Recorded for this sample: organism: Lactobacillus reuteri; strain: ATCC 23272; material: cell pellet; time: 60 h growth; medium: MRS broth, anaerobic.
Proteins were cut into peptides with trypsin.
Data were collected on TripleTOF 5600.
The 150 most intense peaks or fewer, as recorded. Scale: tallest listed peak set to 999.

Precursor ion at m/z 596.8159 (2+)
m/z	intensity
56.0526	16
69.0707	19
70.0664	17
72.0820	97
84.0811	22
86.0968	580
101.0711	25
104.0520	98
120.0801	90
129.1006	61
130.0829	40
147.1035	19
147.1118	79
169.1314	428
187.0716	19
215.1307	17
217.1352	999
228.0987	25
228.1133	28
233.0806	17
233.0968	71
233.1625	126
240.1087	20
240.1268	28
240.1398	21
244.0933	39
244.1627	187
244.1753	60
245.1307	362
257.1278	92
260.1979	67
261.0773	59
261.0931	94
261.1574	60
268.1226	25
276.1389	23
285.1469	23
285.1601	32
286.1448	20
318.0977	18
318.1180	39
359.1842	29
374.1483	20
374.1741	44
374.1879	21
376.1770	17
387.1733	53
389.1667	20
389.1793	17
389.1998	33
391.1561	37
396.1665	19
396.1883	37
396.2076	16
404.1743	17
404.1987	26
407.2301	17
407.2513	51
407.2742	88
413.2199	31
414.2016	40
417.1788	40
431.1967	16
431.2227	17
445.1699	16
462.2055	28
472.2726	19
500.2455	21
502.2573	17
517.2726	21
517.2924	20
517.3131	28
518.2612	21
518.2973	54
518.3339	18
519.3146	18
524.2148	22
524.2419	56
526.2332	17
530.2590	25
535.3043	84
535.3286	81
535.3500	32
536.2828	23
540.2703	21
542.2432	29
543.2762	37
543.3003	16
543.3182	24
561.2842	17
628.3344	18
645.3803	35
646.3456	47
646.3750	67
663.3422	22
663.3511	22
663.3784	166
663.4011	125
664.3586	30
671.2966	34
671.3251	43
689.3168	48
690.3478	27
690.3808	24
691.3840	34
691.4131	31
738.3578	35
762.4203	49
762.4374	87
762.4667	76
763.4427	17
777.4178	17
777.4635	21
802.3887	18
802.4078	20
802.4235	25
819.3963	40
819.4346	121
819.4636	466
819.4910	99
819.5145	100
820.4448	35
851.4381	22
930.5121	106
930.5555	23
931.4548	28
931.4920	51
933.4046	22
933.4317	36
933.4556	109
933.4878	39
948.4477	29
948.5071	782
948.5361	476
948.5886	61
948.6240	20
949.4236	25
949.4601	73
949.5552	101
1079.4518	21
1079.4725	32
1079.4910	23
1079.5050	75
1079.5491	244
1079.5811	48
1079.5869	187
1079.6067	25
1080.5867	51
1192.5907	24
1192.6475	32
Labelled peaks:
72.0820,Imm-V
84.0811,Imm-K-NH3
86.0968,Imm-L/I
101.0711,Imm-Q
104.0520,Imm-M
120.0801,Imm-F
129.1006,y1-H2O
130.0829,y1-NH3
147.1118,y1
187.0716,internal EG
217.1352,a2
233.0968,internal ME-CO
233.1625,internal FL-CO
245.1307,b2
257.1278,internal QQ
260.1979,y2
261.0931,internal ME
261.1574,internal FL
374.1741,b3
407.2742,y3
414.2016,internal EGVQ
417.1788,internal MEGV
431.1967,b4
517.2726,internal QQFL
517.3131,y4-H2O
518.2973,y4-NH3
530.2590,b5
535.3286,y4
540.2703,y9++
646.3456,y5-NH3
663.3784,y5
762.4374,y6
763.4427,y6 iso1
802.4235,y7-NH3
819.4636,y7
930.5121,y8-H2O
931.4920,y8-NH3
933.4556,b8
948.5071,y8
1079.5491,y9
1192.6475,p
Possible peptides:
1. IMEGVQQFLK (0.99)
Chemical formula: C54H89N13O15S; Precursor mass error: -12.5 ppm; Explained intensity: 54%; Protein: Iron-containing alcohol dehydrogenase (Lreu_1734, A5VM99); Position in protein: 70-79; Organism: Limosilactobacillus reuteri; Precursor neutral mass: 1191.617 Da